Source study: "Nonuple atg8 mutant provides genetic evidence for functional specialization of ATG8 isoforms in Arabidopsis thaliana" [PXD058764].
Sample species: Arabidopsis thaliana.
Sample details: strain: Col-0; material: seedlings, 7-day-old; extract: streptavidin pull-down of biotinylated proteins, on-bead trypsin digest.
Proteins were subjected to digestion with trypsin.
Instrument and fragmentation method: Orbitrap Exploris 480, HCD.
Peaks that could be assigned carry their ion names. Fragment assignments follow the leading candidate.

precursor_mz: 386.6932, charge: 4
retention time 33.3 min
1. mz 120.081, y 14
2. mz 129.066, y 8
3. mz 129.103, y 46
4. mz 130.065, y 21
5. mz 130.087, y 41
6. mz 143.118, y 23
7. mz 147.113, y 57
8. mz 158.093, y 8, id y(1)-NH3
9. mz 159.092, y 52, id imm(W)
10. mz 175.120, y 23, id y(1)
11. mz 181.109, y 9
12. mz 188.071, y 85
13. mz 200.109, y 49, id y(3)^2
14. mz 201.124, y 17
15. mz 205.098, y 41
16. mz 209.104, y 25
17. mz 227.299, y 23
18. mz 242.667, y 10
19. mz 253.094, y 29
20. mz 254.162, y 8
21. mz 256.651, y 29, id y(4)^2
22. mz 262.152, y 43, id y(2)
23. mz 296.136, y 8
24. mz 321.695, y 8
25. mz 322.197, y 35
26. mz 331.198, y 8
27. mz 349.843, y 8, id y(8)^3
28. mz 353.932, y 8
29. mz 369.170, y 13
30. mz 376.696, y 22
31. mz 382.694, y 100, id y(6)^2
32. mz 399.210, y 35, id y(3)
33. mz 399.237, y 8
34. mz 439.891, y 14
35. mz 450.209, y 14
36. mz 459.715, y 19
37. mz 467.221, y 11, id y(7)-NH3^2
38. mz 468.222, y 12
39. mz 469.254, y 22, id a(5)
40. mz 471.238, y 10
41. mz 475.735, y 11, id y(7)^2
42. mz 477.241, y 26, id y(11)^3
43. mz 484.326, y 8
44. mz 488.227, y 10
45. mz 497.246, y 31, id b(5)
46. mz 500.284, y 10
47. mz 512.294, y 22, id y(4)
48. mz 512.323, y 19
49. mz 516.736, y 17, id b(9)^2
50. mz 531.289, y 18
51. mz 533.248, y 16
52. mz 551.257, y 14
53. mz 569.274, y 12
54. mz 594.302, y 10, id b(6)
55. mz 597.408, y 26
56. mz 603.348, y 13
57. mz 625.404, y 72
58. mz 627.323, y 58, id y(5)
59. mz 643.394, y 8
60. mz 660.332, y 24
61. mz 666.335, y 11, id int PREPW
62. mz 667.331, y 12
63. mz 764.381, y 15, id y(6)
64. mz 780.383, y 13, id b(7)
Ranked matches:
- GGPREPWHDIHSR 0.99
Intensity explained: 40%
Backbone bonds with an ion: 9 of 12
Precursor neutral mass: 1542.744 Da